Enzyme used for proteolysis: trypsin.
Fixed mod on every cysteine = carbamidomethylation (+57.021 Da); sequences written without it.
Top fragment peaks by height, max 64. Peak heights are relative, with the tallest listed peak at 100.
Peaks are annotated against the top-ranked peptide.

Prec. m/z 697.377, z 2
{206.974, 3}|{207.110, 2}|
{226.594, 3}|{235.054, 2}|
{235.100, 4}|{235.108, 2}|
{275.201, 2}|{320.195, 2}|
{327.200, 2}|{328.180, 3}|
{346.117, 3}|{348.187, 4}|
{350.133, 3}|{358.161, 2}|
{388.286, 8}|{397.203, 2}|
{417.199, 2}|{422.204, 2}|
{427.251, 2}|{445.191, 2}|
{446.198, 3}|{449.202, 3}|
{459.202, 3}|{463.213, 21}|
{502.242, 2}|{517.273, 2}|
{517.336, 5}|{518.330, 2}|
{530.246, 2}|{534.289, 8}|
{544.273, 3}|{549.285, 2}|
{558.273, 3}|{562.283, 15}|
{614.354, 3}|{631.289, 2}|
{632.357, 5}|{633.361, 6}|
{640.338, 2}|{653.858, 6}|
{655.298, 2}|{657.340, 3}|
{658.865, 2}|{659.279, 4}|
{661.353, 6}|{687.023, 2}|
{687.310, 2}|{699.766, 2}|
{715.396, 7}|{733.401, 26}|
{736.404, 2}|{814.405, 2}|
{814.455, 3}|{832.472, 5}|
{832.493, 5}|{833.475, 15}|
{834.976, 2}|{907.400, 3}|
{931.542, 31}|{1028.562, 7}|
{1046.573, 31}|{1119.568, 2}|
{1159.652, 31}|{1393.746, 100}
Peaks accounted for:
y2: 275.201
y3: 388.286
y4: 517.336
y5: 632.357
y6: 733.401
y7: 832.472
y8: 931.542
y9: 1046.573
y10: 1159.652
y11 2+: 653.858
b2: 235.108
b3: 348.187
b4: 463.213
b5: 562.283
b6: 661.353
b10: 1119.568
y5-H2O: 614.354
y6-H2O: 715.396
y7-H2O: 814.455
y9-H2O: 1028.562
b5-H2O: 544.273
a2: 207.110
a3: 320.195
a5: 534.289
a6: 633.361
precursor: 1393.746
DEL internal: 358.161
IDVV internal: 427.251
VTDE internal: 445.191
TDEL internal: 459.202
Top candidate: SFIDVVTDELKK
Estimated confidence: 99%
Modified residues: none; Theoretical neutral mass: 1392.7500 Da; Backbone bonds with an ion: 10 of 11; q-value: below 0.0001; Measured neutral mass: 1392.739 Da; Residues whose order the peaks leave open: none